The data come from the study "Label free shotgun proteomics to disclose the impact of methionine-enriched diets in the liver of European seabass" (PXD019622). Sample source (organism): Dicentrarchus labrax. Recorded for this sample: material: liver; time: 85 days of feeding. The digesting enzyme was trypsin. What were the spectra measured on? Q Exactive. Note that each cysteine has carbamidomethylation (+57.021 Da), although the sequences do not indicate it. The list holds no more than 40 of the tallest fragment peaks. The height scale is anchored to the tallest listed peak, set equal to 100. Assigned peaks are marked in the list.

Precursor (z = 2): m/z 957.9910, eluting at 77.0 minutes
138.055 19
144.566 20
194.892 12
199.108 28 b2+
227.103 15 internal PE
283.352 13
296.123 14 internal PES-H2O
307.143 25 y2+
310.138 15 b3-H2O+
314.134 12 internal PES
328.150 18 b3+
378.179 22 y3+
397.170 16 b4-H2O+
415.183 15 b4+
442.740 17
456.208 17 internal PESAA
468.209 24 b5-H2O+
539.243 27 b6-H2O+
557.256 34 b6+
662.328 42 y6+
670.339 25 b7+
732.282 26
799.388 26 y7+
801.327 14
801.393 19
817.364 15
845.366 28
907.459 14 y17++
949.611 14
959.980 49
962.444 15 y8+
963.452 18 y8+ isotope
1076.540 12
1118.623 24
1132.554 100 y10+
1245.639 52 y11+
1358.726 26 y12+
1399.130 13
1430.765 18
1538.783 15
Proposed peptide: TPESAALIGLYHGQVACK, 99%
Formula: C84H135N23O26S; Calculated monoisotopic mass: 1913.9669 Da; Cleavages seen: 12 of 17; Measured neutral mass: 1913.967 Da